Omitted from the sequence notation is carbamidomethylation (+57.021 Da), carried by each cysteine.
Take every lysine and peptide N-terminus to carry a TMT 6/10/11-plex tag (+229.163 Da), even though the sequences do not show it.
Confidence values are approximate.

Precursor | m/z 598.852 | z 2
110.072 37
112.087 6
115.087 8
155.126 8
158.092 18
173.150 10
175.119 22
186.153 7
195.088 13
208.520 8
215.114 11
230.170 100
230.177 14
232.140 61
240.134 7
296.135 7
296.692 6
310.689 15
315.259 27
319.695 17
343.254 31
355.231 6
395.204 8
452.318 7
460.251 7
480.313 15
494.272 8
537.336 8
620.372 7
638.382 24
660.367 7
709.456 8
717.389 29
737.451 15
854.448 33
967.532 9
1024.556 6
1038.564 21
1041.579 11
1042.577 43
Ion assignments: 175.12 = y1 +R; 232.14 = y2 +G; 460.25 = y4 +VE; 660.37 = y6 +TV; 717.39 = y7 +G; 854.45 = y8 +H; 343.25 = b1 +L; 480.31 = b2 +H; 537.34 = b3 +G; 638.38 = b4 +T; 319.70 = b4²⁺; 737.45 = b5 +V; 158.09 = y1-NH3; 215.11 = y2-NH3; 620.37 = b4-H2O; 310.69 = b4-H2O²⁺; 315.26 = a1; 452.32 = a2; 709.46 = a5; 195.09 = internal HG; 296.14 = internal HGT; 395.20 = internal HGTV; 110.07 = immonium H; 112.09 = immonium R-NH3; 230.17 = whole tag
Leading candidate: LHGTVVEGR (firm, 99%)
Elemental formula: C49[13C]4H90N15[15N]O15 | Monoisotopic mass: 1195.6876 Da | Matched intensity: 76%

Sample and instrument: The sample originates from Homo sapiens. The sample: run type: fraction series; material: cells; fraction: 7. Protease: trypsin. Peptides were fragmented with HCD and the spectra were recorded on Q Exactive HF.